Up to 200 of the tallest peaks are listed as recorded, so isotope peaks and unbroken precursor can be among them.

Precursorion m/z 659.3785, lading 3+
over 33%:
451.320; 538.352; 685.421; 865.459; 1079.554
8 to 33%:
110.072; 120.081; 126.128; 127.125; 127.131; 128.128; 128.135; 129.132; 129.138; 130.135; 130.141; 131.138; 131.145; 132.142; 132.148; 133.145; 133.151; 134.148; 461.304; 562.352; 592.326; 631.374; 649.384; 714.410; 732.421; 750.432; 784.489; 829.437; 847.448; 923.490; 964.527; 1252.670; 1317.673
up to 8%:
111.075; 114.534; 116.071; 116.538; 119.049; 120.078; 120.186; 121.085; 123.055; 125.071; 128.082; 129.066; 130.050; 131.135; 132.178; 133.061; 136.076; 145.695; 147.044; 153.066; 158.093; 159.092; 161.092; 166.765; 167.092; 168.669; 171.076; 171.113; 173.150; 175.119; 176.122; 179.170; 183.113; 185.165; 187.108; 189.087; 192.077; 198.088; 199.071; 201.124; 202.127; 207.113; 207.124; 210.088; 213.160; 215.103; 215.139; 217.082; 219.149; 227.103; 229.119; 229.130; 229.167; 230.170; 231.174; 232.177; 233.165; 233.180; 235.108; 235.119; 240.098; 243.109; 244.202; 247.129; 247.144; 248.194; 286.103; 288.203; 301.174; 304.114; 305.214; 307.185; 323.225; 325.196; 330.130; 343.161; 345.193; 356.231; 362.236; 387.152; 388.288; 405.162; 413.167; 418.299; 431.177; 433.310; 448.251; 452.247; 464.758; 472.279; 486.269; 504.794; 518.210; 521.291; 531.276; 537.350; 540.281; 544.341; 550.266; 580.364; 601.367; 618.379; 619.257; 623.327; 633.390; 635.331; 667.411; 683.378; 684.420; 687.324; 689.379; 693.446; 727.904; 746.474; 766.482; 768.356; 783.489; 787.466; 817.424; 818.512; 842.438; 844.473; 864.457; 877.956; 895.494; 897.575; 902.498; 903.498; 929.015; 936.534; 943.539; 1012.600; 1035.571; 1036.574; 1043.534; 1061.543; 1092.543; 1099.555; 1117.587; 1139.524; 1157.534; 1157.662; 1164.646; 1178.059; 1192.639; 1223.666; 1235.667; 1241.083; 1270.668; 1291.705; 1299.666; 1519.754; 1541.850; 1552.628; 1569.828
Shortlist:
#1 (tmtpro)-GVTSTDVDIVFSK(tmtpro)	99%
Mods: a TMTpro tag on the N-terminus and a TMTpro tag on K13 | Elemental formula: C76[13C]14H148N16[15N]4O28 | Calculated mass: 1975.1123 Da | Backbone bonds with an ion: 12 of 12 | Protein match: Tubulin polymerization-promoting protein family member 3 (TPPP3, A0A9F2Q2V2) | Taxon: Python bivittatus
Explained peaks:
F immonium 120.081
F immonium isotope 121.085
tag reporter 126.128
tag reporter 127.125
tag reporter 127.131
tag reporter 128.128
tag reporter 128.135
tag reporter 129.132
tag reporter 129.138
tag reporter 130.135
tag reporter 130.141
tag reporter 131.135
tag reporter 131.138
tag reporter 131.145
tag reporter 132.142
tag reporter 132.148
tag reporter 133.145
tag reporter 133.151
tag reporter 134.148
int TS-CO 161.092
int TS-H2O 171.076
int VT-H2O 183.113
int IV-CO 185.165
int DV-CO 187.108
int TS 189.087
int TD-H2O 199.071
int VT 201.124
int VT isotope 202.127
int FS-CO 207.113
int IV 213.160
int DV 215.103
int TD 217.082
int VF-CO 219.149
int DI 229.119
int FS 235.108
int VF 247.144
int STD-H2O 286.103
int STD 304.114
tag ion 305.214
int DVD 330.130
b(1) 362.236
int TSTD 405.162
int TDVD 431.177
a(2) 433.310
y(1) 451.320
b(2) 461.304
y(2) 538.352
b(3)-H2O 544.341
b(3) 562.352
b(4)-H2O 631.374
b(4) 649.384
y(3)-H2O 667.411
y(3) 685.421
b(5)-H2O 732.421
b(5) 750.432
y(4)-H2O 766.482
y(4) 784.489
b(6)-H2O 847.448
b(6) 865.459
y(5) 897.575
a(7) 936.534
b(7) 964.527
y(6) 1012.600
b(8)-H2O 1061.543
b(8) 1079.554
a(9) 1164.646
b(9) 1192.639
b(10) 1291.705

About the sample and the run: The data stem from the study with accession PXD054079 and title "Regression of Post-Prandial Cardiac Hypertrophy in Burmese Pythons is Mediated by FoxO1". Taxonomy: Python bivittatus. Sample details: material: heart ventricle tissue; mixed: pooled feeding timepoints (TMT multiplex). Proteolysis was carried out with trypsin. What were the spectra measured on? Q Exactive HF-X. These are deconvoluted peaks, so an ion of higher charge, the precursor included, can appear at its 1+ m/z.